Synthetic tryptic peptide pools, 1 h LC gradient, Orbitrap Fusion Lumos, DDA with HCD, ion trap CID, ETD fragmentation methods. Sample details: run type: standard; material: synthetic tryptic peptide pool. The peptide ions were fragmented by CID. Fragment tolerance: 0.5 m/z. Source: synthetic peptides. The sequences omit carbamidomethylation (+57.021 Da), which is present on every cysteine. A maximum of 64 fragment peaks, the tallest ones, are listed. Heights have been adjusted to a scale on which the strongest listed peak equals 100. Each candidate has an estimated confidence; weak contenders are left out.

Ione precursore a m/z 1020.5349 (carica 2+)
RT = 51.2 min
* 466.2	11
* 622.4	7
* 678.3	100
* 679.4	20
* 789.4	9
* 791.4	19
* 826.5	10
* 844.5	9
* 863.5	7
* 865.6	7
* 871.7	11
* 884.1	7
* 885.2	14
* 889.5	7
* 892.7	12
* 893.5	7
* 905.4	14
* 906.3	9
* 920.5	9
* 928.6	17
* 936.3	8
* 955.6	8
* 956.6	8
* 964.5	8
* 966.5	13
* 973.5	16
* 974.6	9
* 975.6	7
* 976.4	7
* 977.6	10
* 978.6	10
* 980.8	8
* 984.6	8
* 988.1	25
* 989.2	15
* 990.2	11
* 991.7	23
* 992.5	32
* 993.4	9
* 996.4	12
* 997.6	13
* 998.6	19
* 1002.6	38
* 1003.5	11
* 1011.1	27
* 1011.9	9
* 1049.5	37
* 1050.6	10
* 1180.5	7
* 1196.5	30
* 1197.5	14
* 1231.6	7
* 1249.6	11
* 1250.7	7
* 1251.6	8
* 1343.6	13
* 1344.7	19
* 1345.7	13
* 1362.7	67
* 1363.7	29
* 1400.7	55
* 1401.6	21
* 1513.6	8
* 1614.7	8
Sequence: AIIQTIGFFGSNLPDYQR
Confidence: 99%
Other possibilities: none
Modifications: none | Elemental formula: C94H142N24O27 | Calculated monoisotopic mass: 2039.0476 Da | Error: +3.7 ppm | Share of listed intensity explained: 60% | Bonds covered: 12 of 17 | Specificity: one end was not made by the enzyme | Order not shown by the fragments: A1-I2, I3-Q4, P14-D15, Y16-R18
Ions assigned: [(466.2, "y3"), (622.4, "b6-H2O"), (678.3, "y5"), (791.4, "y6"), (826.5, "b8-H2O"), (844.5, "b8"), (905.4, "y7"), (906.3, "y7 isotope"), (928.6, "y16^2+"), (973.5, "b9-H2O"), (974.6, "b9-H2O isotope"), (991.7, "b9"), (992.5, "y8"), (993.4, "y8 isotope"), (1049.5, "y9"), (1050.6, "y9 isotope"), (1196.5, "y10"), (1197.5, "y10 isotope"), (1231.6, "b12-H2O"), (1249.6, "b12"), (1250.7, "b12 isotope"), (1343.6, "y11"), (1344.7, "b13-H2O"), (1362.7, "b13"), (1363.7, "b13 isotope"), (1400.7, "y12"), (1401.6, "y12 isotope"), (1513.6, "y13"), (1614.7, "y14")]